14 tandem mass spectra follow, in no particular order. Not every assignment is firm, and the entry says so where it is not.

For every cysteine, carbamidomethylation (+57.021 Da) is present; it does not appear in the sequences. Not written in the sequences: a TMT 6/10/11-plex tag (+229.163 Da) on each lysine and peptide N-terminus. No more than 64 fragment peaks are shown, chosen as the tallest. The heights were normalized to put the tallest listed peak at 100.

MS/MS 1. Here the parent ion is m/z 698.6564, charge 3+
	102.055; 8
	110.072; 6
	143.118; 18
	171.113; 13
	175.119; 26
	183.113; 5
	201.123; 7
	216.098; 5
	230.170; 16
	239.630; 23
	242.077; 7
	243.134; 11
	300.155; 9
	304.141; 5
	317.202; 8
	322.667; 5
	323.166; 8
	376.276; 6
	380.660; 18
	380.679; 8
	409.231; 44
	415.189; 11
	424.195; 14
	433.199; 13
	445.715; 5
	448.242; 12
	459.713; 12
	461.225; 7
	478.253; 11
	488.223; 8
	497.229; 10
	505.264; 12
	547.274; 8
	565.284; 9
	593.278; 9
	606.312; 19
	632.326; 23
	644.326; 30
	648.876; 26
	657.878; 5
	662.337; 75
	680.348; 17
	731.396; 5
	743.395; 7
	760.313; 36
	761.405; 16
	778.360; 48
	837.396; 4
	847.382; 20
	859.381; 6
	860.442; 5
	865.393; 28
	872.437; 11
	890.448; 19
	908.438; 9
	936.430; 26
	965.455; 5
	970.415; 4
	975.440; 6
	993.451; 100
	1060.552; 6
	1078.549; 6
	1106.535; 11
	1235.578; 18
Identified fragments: y1 +R = 175.119, y3 +PH = 409.231, y6 +PSS[Phospho] = 760.313, y6²⁺ = 380.660, y7 +V = 859.381, b1 +S = 317.202, b2 +M = 448.242, b3 +G = 505.264, b4 +T = 606.312, b6 +GD = 778.360, b7 +S = 865.393, b8 +A = 936.430, b9 +G = 993.451, b10 +L = 1106.535, b11 +E = 1235.578, y4-H3PO4 = 478.253, y4-H3PO4²⁺ = 239.630, y5-H3PO4 = 565.284, y6-H3PO4 = 662.337, y7-H3PO4 = 761.405, y8-H3PO4 = 890.448, y8-H2O = 970.415, y10-H3PO4 = 1060.552, b7-H2O = 847.382, b9-H2O = 975.440, a7 = 837.396, a8 = 908.438, a9 = 965.455, int(GL-CO) = 143.118, int(GL) = 171.113, int(GTG) = 216.098, int(LE) = 243.134, int(GLE) = 300.155, imm(E) = 102.055, imm(H) = 110.072, intact tag = 230.170
Sequence: SMGTGDSAGLEVPSS[Phospho]PHR
P(correct): 99%

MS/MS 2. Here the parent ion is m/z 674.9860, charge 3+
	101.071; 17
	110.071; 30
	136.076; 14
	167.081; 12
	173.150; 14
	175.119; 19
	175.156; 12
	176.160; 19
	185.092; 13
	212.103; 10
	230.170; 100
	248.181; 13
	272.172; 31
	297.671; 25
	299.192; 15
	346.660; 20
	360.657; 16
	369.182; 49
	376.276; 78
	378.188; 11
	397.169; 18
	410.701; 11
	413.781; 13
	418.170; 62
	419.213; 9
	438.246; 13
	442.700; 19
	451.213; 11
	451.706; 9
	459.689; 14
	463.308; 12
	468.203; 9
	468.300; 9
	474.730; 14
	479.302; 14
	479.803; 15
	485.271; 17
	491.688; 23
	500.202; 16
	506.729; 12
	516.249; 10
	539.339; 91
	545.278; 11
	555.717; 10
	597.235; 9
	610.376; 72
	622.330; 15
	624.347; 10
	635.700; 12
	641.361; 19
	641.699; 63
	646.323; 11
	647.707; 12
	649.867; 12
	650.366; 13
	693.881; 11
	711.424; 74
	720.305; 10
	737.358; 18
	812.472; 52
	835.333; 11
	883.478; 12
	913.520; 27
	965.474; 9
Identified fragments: y1 +K = 376.276, y2 +Y = 539.339, y3 +A = 610.376, y4 +T = 711.424, y5 +T = 812.472, y6 +T = 913.520, b1 +S[Phospho] = 397.169, b3 +WH = 720.305, b3²⁺ = 360.657, b4 +D = 835.333, b4²⁺ = 418.170, b5²⁺ +M[Oxidation] = 491.688, b6²⁺ +Q = 555.717, b2-H3PO4 = 485.271, b3-H3PO4 = 622.330, b4-H3PO4 = 737.358, b4-H3PO4²⁺ = 369.182, b5-H3PO4²⁺ = 442.700, b6-H3PO4²⁺ = 506.729, b7-H2O²⁺ = 597.235, imm(Q) = 101.071, imm(H) = 110.071, imm(Y) = 136.076, intact tag = 230.170
Sequence: S[Phospho]WHDM[Oxidation]QTTTAYK
P(correct): 99%

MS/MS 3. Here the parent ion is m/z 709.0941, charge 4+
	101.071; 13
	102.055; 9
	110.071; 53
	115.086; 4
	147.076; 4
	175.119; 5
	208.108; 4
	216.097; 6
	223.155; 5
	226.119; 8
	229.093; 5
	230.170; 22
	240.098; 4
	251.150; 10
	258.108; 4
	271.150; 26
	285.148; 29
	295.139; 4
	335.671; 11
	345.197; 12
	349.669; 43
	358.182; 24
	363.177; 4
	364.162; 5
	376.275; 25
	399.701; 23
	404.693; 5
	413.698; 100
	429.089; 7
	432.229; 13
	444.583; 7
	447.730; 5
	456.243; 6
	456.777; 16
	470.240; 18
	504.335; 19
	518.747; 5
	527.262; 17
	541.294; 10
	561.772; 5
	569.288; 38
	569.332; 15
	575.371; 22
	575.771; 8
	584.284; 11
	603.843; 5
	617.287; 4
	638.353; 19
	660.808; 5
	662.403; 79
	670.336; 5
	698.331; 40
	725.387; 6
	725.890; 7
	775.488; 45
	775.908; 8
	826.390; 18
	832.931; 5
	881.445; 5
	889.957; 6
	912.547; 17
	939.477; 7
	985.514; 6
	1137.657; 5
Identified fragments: y1 +K = 376.275, y2 +Q = 504.335, y3 +A = 575.371, y4 +S = 662.403, y5 +L = 775.488, y6 +H = 912.547, y6²⁺ = 456.777, y8 +PQ = 1137.657, y8²⁺ = 569.332, b1 +D = 345.197, b2 +S = 432.229, b3 +H = 569.288, b3²⁺ = 285.148, b4 +E = 698.331, b4²⁺ = 349.669, b5 +Q = 826.390, b5²⁺ = 413.698, b6 +L = 939.477, b6²⁺ = 470.240, b7²⁺ +N = 527.262, b8²⁺ +N = 584.284, y9-H3PO4²⁺ = 603.843, b5-H2O²⁺ = 404.693, b7-NH3²⁺ = 518.747, b8-NH3²⁺ = 575.771, a3 = 541.294, a4 = 670.336, int(NT) = 216.097, int(HL-CO) = 223.155, int(PQ) = 226.119, int(NN) = 229.093, int(EQ-H2O) = 240.098, int(HL) = 251.150, int(EQ) = 258.108, int(PQH) = 363.177, imm(Q) = 101.071, imm(E) = 102.055, imm(H) = 110.071, intact tag = 230.170
Sequence: DSHEQLNNTSSSS[Phospho]PQHLSAQK
P(correct): 85%
Could also be: none of these (prob. 15%)

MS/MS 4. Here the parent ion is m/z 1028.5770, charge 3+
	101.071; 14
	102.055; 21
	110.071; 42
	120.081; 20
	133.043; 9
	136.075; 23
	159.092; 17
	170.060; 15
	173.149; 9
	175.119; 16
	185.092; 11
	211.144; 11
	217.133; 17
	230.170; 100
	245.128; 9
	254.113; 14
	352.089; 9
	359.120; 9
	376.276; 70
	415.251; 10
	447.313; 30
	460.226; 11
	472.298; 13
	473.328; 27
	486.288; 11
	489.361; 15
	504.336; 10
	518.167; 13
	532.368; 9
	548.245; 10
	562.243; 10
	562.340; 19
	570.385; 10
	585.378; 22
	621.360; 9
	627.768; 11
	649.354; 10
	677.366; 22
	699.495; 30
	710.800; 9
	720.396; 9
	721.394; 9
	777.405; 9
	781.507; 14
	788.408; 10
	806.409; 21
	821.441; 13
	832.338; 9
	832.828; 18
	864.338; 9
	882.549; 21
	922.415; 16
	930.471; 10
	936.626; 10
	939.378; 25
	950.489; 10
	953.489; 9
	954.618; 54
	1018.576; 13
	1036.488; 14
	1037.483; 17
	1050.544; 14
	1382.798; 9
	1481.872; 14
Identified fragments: y1 +K = 376.276, y2 +L = 489.361, y4 +PI = 699.495, y7 +PGT = 954.618, b2 +IE = 472.298, b3 +I = 585.378, b5 +PV = 781.507, b6 +T = 882.549, int(PSS[Phospho]) = 352.089, imm(Q) = 101.071, imm(E) = 102.055, intact tag = 230.170
Sequence: IEIPVTPTSQSVPSS[Phospho]PSIPGTPILK
P(correct): 30%
Could also be: IEIPVTPTS[Phospho]QSVPSSPSIPGTPILK (prob. 20%); IEIPVTPT[Phospho]SQSVPSSPSIPGTPILK (prob. 10%); IEIPVTPTSQS[Phospho]VPSSPSIPGTPILK (prob. 10%); none of these (prob. 30%)

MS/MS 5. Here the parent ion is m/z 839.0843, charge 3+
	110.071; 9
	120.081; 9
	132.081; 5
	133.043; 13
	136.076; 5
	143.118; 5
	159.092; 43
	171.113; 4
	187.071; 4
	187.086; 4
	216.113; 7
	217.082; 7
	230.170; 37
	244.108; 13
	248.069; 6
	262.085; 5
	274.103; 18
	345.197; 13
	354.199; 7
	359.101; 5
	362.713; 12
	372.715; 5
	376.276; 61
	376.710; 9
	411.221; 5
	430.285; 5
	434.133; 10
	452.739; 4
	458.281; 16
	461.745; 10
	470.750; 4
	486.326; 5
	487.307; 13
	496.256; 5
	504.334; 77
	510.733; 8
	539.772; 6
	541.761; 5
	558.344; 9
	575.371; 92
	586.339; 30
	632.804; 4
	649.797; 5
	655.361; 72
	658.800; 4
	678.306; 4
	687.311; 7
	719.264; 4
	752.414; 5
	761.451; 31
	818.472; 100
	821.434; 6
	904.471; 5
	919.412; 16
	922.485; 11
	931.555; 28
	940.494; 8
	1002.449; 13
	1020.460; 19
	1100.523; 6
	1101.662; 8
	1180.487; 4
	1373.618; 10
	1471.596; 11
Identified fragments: y1 +K = 376.276, y2 +Q = 504.334, y3 +A = 575.371, y4 +W = 761.451, y5 +G = 818.472, y6 +L = 931.555, y8 +GL = 1101.662, b1 +D = 345.197, b2 +L = 458.281, b3 +Q = 586.339, b11 = 1471.596, y2-H2O = 486.326, y2-NH3 = 487.307, y4-NH3²⁺ = 372.715, b4-H3PO4 = 655.361, b5-H3PO4 = 752.414, b6-H2O = 919.412, b7-H3PO4 = 940.494, b7-H2O = 1020.460, b8-H3PO4 = 1100.523, b8-H2O = 1180.487, b11-H3PO4 = 1373.618, a2 = 430.285, a3 = 558.344, int(GL-CO) = 143.118, int(GL) = 171.113, int(EG) = 187.071, int(GW-CO) = 216.113, int(SE) = 217.082, int(GW) = 244.108, int(CS) = 248.069, int(TC) = 262.085, int(SEG) = 274.103, int(CSEG) = 434.133, imm(C(cam)) = 133.043, imm(W) = 159.092, intact tag = 230.170
Sequence: DLQS[Phospho]PSTCSEGLLGWAQK
P(correct): 99%

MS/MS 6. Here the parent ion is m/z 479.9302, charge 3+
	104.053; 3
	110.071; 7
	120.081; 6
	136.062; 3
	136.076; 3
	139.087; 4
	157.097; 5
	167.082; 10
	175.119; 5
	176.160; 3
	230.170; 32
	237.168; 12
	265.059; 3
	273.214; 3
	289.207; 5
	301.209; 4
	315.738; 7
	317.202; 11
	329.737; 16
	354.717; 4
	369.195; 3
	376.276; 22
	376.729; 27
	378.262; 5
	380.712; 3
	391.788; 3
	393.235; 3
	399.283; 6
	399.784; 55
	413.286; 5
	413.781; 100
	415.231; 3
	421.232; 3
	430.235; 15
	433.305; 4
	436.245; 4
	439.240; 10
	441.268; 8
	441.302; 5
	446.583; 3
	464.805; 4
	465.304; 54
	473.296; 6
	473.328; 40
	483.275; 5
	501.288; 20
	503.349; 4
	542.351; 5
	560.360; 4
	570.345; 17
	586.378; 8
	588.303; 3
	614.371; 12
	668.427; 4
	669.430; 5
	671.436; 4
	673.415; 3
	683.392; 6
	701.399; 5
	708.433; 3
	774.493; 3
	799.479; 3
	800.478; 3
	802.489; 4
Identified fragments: y1 +K = 376.276, y2 +P = 473.328, y2²⁺ = 237.168, y4²⁺ +PS[Phospho] = 369.195, b1 +S = 317.202, b3 +PS = 501.288, b4 +L = 614.371, b5 +S = 701.399, y3-H3PO4 = 542.351, b3-H2O = 483.275, b5-H2O = 683.392, a1 = 289.207, a3 = 473.296, a4 = 586.378, intact tag = 230.170
Sequence: SPSLSPS[Phospho]PK
P(correct): 65%
Could also be: SPSLS[Phospho]PSPK (prob. 30%)

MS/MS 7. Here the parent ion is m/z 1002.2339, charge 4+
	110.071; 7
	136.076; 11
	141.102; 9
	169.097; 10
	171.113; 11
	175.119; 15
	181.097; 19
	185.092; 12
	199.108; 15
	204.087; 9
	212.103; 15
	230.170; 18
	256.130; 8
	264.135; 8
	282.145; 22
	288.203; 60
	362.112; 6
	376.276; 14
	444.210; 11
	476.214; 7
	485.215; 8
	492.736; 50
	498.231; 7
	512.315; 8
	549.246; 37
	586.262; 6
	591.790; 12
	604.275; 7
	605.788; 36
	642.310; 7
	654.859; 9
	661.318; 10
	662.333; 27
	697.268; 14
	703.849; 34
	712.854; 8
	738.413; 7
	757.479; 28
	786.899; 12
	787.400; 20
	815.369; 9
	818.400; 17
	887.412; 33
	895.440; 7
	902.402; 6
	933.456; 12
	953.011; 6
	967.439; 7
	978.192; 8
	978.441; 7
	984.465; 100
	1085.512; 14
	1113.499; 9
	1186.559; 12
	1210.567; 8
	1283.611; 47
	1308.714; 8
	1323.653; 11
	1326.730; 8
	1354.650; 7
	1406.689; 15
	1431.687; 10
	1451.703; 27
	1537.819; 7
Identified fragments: y1 +R = 175.119, y2 +L = 288.203, y5 +EED = 661.318, y7 +PE = 887.412, y7²⁺ = 444.210, y8 +P = 984.465, y8²⁺ = 492.736, y9 +T = 1085.512, y10 +T = 1186.559, y11 +P = 1283.611, y11²⁺ = 642.310, y12 +A = 1354.650, y13 +P = 1451.703, b6²⁺ = 485.215, b7²⁺ +Q = 549.246, b8 +L = 1210.567, b8²⁺ = 605.788, b9 +L = 1323.653, b9²⁺ = 662.333, b10²⁺ +T = 712.854, b12²⁺ +PN = 818.400, b14²⁺ +PG = 895.440, y8-NH3 = 967.439, b3-H3PO4 = 512.315, b6-H2O²⁺ = 476.214, b10-H3PO4 = 1326.730, b10-H2O = 1406.689, b10-H2O²⁺ = 703.849, b12-H3PO4 = 1537.819, int(PA-CO) = 141.102, int(PA) = 169.097, int(TP-CO) = 171.113, int(TP-H2O) = 181.097, int(SP) = 185.092, int(TP) = 199.108, int(PN) = 212.103, int(SPA) = 256.130, int(PNPGYG) = 586.262, int(PGYGTQ) = 604.275, int(PPEEED) = 697.268, imm(Y) = 136.076, intact tag = 230.170
Sequence: RGS[Phospho]ETEQLLTPNPGYGTQAGTSPAPTTPPEEEDLR
P(correct): 70%
Could also be: RGSET[Phospho]EQLLTPNPGYGTQAGTSPAPTTPPEEEDLR (prob. 30%)

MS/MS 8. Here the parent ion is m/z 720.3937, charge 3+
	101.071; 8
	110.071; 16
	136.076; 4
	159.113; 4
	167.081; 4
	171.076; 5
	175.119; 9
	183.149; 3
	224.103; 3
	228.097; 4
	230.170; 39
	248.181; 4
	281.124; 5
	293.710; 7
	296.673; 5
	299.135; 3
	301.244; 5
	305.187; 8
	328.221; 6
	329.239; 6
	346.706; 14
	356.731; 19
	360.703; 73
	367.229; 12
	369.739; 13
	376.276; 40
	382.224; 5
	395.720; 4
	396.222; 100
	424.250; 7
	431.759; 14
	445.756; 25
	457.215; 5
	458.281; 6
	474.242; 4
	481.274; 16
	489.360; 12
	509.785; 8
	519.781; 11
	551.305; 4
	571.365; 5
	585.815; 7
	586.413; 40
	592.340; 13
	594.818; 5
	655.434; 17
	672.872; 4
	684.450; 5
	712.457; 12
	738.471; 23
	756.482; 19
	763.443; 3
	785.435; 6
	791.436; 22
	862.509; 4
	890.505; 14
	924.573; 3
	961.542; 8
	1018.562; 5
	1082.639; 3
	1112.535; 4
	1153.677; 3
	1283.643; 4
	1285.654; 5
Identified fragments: y1 +K = 376.276, y2 +I = 489.360, y3 +P = 586.413, y3²⁺ = 293.710, b1 +H = 367.229, b2 +G = 424.250, b4 +PA = 592.340, b4²⁺ = 296.673, b5²⁺ +Q = 360.703, b6 +A = 791.436, b6²⁺ = 396.222, b7 +V = 890.505, b7²⁺ = 445.756, b8 +A = 961.542, b8²⁺ = 481.274, b9 +G = 1018.562, b9²⁺ = 509.785, y4-H3PO4 = 655.434, y4-H3PO4²⁺ = 328.221, y5-H3PO4 = 756.482, b10-H2O²⁺ = 551.305, b11-H2O²⁺ = 594.818, a6 = 763.443, a7 = 862.509, imm(Q) = 101.071, imm(H) = 110.071, intact tag = 230.170
Sequence: HGPAQAVAGTSVTS[Phospho]PIK
P(correct): 98%

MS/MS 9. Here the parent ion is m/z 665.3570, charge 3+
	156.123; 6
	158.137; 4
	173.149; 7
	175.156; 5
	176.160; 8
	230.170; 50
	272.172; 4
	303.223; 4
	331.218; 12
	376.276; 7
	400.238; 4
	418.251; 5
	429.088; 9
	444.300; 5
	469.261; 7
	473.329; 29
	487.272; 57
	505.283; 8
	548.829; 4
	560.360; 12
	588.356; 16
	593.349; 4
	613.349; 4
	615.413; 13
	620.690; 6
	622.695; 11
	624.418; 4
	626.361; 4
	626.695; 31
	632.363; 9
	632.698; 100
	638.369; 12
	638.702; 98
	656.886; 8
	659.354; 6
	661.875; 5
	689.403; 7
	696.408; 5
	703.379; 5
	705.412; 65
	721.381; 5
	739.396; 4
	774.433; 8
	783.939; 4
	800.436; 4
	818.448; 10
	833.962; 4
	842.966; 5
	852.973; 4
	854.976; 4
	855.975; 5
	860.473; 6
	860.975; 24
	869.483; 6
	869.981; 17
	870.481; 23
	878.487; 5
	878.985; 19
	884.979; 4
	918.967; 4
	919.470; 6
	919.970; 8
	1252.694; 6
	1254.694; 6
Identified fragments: y1 +K = 376.276, y2 +P = 473.329, y3 +S = 560.360, y4 +E = 689.403, y5 +E = 818.448, y6²⁺ +K = 588.356, y7²⁺ +H = 656.886, y8²⁺ +P = 705.412, b1 +T = 331.218, b2 +S = 418.251, y3-NH3²⁺ = 272.172, y5-H2O = 800.436, y8-H2O²⁺ = 696.408, b2-H2O = 400.238, b3-H3PO4 = 487.272, b5-H3PO4 = 721.381, a1 = 303.223, prec-H3PO4³⁺ = 632.698, prec-H2O³⁺ = 659.354, int(KEES) = 703.379, intact tag = 230.170
Sequence: TSS[Phospho]PHKEESPK
P(correct): 98%

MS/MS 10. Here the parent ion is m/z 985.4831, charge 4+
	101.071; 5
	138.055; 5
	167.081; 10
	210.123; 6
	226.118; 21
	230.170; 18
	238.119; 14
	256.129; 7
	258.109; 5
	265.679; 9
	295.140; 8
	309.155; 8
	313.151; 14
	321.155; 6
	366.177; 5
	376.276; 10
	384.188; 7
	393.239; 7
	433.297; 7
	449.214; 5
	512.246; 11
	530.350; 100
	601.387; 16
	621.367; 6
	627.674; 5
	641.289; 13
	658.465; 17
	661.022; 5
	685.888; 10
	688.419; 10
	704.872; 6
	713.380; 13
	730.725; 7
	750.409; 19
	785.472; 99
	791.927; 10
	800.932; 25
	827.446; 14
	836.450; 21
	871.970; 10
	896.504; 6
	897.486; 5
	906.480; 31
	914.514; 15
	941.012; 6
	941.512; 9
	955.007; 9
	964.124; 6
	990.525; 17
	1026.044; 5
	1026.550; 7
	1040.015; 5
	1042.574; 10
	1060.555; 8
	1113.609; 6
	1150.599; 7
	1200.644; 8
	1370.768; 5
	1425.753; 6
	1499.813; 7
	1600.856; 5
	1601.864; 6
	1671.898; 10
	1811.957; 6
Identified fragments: y1 +K = 376.276, y2 +G = 433.297, y3 +P = 530.350, y3²⁺ = 265.679, y4 +A = 601.387, y5 +S = 688.419, y6 +P = 785.472, y6²⁺ = 393.239, y7 +E = 914.514, y8 +Q = 1042.574, y9 +A = 1113.609, y10 +S = 1200.644, y12 +PQ = 1425.753, y12²⁺ = 713.380, b2 +AK = 658.465, b8²⁺ = 621.367, b9 +E = 1370.768, b9²⁺ = 685.888, b10 +E = 1499.813, b10²⁺ = 750.409, b11 +T = 1600.856, b11²⁺ = 800.932, b12 +A = 1671.898, b12²⁺ = 836.450, b13²⁺ +A = 871.970, y7-H2O = 896.504, y7-NH3 = 897.486, y12-NH3²⁺ = 704.872, b11-H2O²⁺ = 791.927, b12-H2O²⁺ = 827.446, b14-H3PO4 = 1811.957, b14-H3PO4²⁺ = 906.480, b15-H3PO4²⁺ = 955.007, b16-H3PO4²⁺ = 990.525, b17-H3PO4²⁺ = 1026.044, int(PQ) = 226.118, int(PSA-H2O) = 238.119, int(PSA) = 256.129, int(QE) = 258.109, int(PQS-H2O) = 295.140, int(PQS) = 313.151, int(PQSA) = 384.188, int(PQSAQ) = 512.246, int(PQSAQE) = 641.289, imm(Q) = 101.071, intact tag = 230.170, b17-H3PO4²⁺ iso1 = 1026.550, b11 iso1 = 1601.864
Sequence: AKPAAQSEEETAAS[Phospho]PAAS[Phospho]PTPQSAQEPSAPGK
P(correct): 60%
Could also be: AKPAAQSEEETAAS[Phospho]PAASPT[Phospho]PQSAQEPSAPGK (prob. 35%)

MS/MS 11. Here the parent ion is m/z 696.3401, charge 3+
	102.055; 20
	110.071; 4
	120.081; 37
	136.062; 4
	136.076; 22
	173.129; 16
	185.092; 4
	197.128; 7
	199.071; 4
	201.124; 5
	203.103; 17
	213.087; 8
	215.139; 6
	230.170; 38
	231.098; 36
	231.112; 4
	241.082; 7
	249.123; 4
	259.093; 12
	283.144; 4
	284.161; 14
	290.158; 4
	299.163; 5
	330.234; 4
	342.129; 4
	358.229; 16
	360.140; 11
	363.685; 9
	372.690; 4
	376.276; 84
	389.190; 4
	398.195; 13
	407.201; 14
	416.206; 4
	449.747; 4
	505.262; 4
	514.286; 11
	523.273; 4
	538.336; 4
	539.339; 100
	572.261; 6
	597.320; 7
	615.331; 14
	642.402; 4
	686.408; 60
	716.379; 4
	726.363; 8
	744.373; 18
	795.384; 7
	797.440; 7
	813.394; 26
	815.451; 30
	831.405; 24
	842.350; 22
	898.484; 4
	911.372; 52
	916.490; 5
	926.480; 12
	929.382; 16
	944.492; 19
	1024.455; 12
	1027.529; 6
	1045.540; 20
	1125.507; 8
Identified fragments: y1 +K = 376.276, y2 +Y = 539.339, y3 +F = 686.408, y4 +E = 815.451, y5 +E = 944.492, y6 +T = 1045.540, y6²⁺ = 523.273, b1 +Q = 358.229, b5 = 842.350, b6 +S = 929.382, y4-H2O = 797.440, y5-H2O = 926.480, y6-H2O = 1027.529, b3-H3PO4 = 514.286, b4-H3PO4 = 615.331, b5-H3PO4 = 744.373, b6-H3PO4 = 831.405, b6-H2O = 911.372, b7-H2O = 1024.455, b8-H2O = 1125.507, a1 = 330.234, int(SI-CO) = 173.129, int(IT-H2O) = 197.128, int(SI) = 201.124, int(TE-CO) = 203.103, int(TE-H2O) = 213.087, int(IT) = 215.139, int(TE) = 231.098, int(EE-H2O) = 241.082, int(EE) = 259.093, int(TEE-H2O) = 342.129, int(TEE) = 360.140, imm(E) = 102.055, imm(F) = 120.081, imm(Y) = 136.076, intact tag = 230.170
Sequence: QS[Phospho]STESITEEFYK
P(correct): 45%
Could also be: QSS[Phospho]TESITEEFYK (prob. 45%); QSST[Phospho]ESITEEFYK (prob. 5%)

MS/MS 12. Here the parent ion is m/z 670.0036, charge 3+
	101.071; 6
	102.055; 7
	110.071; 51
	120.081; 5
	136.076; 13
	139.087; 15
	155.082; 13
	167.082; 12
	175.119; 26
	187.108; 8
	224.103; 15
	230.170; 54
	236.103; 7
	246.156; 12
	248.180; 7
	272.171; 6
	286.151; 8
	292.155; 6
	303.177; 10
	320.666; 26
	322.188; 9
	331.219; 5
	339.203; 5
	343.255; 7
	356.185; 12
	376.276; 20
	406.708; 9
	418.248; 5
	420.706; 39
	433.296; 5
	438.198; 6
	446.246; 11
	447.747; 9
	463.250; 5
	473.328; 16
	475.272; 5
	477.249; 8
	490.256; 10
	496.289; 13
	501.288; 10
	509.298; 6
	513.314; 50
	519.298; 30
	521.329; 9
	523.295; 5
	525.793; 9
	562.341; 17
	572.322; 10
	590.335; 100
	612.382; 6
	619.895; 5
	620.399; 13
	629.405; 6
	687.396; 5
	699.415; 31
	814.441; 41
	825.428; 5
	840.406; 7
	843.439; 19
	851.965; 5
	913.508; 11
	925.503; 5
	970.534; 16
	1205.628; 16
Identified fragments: y1 +R = 175.119, y2 +Q = 303.177, y4 +PL = 513.314, y5 +V = 612.382, y6 +S = 699.415, y7 +D = 814.441, y8 +V = 913.508, y9 +G = 970.534, b1 +T = 331.219, b2 +S = 418.248, b3 +T = 519.298, b4 +A = 590.335, y2-NH3 = 286.151, y4-NH3 = 496.289, b3-H2O = 501.288, b4-H2O = 572.322, b7-H3PO4 = 843.439, a4 = 562.341, int(PG) = 155.082, int(SV) = 187.108, int(PLQ) = 339.203, imm(Q) = 101.071, intact tag = 230.170
Sequence: TSTAPSS[Phospho]PGVDSVPLQR
P(correct): 75%
Could also be: TSTAPS[Phospho]SPGVDSVPLQR (prob. 20%)

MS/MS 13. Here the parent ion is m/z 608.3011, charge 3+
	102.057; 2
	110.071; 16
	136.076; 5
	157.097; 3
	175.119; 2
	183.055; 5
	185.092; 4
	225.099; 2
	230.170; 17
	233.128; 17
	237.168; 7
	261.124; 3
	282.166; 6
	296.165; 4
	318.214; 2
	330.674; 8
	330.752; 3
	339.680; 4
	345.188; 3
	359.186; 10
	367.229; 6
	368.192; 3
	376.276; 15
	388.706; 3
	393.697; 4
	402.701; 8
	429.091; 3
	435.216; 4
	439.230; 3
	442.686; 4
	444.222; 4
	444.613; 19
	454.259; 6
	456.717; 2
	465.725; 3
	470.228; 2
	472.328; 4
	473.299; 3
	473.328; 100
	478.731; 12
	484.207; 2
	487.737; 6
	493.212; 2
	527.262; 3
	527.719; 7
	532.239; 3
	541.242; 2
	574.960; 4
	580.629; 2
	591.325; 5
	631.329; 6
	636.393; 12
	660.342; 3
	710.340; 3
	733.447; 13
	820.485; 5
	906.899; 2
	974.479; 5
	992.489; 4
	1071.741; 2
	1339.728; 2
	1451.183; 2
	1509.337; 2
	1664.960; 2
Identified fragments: y1 +K = 376.276, y2 +P = 473.328, y2²⁺ = 237.168, y3 +Y = 636.393, y4 +P = 733.447, y5 +S = 820.485, b1 +H = 367.229, b2 +S = 454.259, b3 +H = 591.325, b3²⁺ = 296.165, b4-H3PO4 = 660.342, b4-H3PO4²⁺ = 330.674, b5-H3PO4²⁺ = 359.186, b6-H3PO4²⁺ = 402.701, b6-H2O²⁺ = 442.686, b7-H2O²⁺ = 493.212, int(SP-CO) = 157.097, int(SP) = 185.092, int(SH) = 225.099, int(PY-CO) = 233.128, int(PY) = 261.124, imm(H) = 110.071, imm(Y) = 136.076, intact tag = 230.170
Sequence: HSHS[Phospho]GSTSPYPK
P(correct): 80%
Could also be: HSHSGS[Phospho]TSPYPK (prob. 20%)

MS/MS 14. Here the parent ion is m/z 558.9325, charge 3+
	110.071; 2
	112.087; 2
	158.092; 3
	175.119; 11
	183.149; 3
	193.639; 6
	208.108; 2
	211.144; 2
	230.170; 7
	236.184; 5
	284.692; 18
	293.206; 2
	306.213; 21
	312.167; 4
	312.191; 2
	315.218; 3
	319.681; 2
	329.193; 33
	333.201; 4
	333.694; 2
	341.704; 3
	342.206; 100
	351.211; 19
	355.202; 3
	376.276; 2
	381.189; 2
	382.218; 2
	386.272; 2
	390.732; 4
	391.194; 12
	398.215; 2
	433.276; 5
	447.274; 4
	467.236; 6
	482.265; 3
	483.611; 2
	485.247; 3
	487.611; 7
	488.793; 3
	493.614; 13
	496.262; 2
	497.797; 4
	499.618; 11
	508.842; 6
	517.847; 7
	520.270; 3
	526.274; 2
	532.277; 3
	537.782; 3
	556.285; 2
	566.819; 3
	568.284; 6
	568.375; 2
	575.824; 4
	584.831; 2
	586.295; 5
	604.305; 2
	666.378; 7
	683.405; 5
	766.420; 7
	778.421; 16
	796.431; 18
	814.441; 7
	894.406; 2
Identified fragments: y1 +R = 175.119, y3 +PG = 329.193, y8 = 894.406, b1 +R = 386.272, b1²⁺ = 193.639, b4²⁺ +IS[Phospho]D = 391.194, b6²⁺ +PL = 496.262, y1-NH3 = 158.092, y3-NH3 = 312.167, y4-H3PO4 = 398.215, y5-H3PO4 = 485.247, y6-H3PO4 = 586.295, y8-H3PO4 = 796.431, b3-H3PO4 = 568.375, b3-H3PO4²⁺ = 284.692, b4-H3PO4 = 683.405, b4-H3PO4²⁺ = 342.206, b5-H3PO4²⁺ = 390.732, b6-H3PO4²⁺ = 447.274, b7-H3PO4²⁺ = 497.797, b7-H2O²⁺ = 537.782, prec-H3PO4³⁺ = 526.274, int(PL-CO) = 183.149, int(PL) = 211.144, int(PLT) = 312.191, imm(R-NH3) = 112.087, intact tag = 230.170
Sequence: RIS[Phospho]DPLTSS[Phospho]PGR
P(correct): 90%
Could also be: RIS[Phospho]DPLTS[Phospho]SPGR (prob. 5%)

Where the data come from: organism=Rattus norvegicus. Digestion was done with trypsin. Acquisition instrument: LTQ Orbitrap Elite.